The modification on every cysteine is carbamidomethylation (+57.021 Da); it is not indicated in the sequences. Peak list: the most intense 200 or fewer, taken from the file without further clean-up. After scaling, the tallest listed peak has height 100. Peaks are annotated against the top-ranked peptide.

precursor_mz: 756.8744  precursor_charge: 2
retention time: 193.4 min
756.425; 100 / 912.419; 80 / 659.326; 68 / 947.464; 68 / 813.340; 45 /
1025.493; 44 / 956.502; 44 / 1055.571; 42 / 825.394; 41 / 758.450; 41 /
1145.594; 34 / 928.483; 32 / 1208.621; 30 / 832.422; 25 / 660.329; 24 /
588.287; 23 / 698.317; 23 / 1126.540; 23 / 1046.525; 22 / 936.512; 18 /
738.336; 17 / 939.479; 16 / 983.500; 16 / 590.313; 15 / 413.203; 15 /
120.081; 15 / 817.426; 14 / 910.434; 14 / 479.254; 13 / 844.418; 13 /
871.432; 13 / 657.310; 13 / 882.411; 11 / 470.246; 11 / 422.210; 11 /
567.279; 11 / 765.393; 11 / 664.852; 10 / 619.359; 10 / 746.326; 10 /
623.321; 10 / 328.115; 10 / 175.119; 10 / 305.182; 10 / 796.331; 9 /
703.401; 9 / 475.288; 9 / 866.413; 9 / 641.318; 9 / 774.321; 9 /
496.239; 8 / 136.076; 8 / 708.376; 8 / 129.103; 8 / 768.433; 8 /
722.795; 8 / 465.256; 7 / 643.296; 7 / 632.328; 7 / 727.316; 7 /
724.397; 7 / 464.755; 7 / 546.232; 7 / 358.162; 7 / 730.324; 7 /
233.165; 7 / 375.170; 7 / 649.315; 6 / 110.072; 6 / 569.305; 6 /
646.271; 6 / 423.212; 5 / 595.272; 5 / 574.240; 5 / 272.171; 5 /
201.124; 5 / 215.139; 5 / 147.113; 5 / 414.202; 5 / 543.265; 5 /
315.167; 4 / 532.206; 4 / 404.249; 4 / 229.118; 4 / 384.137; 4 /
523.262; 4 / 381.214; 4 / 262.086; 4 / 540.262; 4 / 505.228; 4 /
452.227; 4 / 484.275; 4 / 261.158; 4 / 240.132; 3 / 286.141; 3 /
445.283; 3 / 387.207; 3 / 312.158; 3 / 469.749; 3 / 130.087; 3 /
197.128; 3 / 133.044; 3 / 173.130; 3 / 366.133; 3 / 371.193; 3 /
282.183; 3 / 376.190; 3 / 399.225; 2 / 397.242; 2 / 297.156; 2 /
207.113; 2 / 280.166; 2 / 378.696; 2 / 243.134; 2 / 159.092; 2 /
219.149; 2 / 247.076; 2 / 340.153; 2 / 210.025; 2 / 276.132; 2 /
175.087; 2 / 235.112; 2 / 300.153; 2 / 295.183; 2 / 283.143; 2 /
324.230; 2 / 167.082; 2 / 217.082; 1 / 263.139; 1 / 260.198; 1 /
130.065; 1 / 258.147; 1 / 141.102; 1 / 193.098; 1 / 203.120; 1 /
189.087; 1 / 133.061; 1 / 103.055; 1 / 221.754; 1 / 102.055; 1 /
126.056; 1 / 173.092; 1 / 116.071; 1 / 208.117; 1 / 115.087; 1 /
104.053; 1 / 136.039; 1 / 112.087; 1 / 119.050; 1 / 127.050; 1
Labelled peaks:
m/z 147.113: y1+ +K
m/z 381.214: y3+ +FS
m/z 496.239: y4+ +D
m/z 567.279: y5+ +A
m/z 698.317: y6+ +M
m/z 813.340: y7+ +D
m/z 912.419: y8+ +V
m/z 1025.493: y9+ +I
m/z 1126.540: y10+ +T
m/z 387.207: b3+ +ILC
m/z 129.103: y1-H2O+
m/z 130.087: y1-NH3+
m/z 796.331: y7-NH3+
m/z 470.246: b4-H2O+
m/z 375.170: internal LCT
m/z 104.053: imm. M
m/z 120.081: imm. F
m/z 133.044: imm. C(cam)
ID: ILCTIVDMADFSK
Conf.: firm, 99%
Alternatives: none close
Share of listed intensity explained: 20% | Bond coverage: 9 of 12 | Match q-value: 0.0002 | Precursor neutral mass: 1511.734 Da

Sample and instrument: Species listed for the study: Homo sapiens and Toxoplasma gondii RH. enzyme=trypsin. What were the spectra measured on? Q Exactive HF.